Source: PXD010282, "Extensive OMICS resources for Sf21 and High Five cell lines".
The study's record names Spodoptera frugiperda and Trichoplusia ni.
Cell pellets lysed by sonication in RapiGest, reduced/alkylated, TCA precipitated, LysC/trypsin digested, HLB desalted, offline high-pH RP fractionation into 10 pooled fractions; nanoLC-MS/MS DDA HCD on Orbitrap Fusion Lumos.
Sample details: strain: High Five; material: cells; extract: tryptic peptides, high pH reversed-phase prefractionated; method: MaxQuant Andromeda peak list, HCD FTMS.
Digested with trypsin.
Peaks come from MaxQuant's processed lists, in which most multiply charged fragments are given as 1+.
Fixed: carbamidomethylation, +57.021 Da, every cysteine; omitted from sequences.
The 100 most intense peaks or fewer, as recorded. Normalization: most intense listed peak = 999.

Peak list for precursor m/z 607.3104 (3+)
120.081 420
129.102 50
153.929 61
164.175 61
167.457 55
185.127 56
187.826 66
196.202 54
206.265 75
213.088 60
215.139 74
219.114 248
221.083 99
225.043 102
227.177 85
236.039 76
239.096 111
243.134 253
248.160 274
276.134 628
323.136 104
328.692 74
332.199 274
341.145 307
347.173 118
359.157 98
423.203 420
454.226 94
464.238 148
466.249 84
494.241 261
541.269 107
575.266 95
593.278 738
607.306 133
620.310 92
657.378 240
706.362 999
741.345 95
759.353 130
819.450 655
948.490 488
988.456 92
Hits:
#1 ETQLSAEIELLETDTK 99%
Mods: none
Elemental formula: C77H130N18O32
Monoisotopic mass: 1818.9099 Da
Organism: Spodoptera frugiperda
Order taken from the database: E1-Q3, L4-E7, T13-D14, T15-K16
Fragment assignments: y6 = 706.362; y5 = 593.278; y7 = 819.450; y8 = 948.490; b3-18 = 341.145; y2 = 248.160; int. EI = 243.134; y4 = 464.238; b7 = 759.353; b3 = 359.157; y5-18 = 575.266; b7-18 = 741.345; b4-18 = 454.226; int. LL = 227.177; int. EI-28 = 215.139; b2-18 = 213.088; y1-18 = 129.102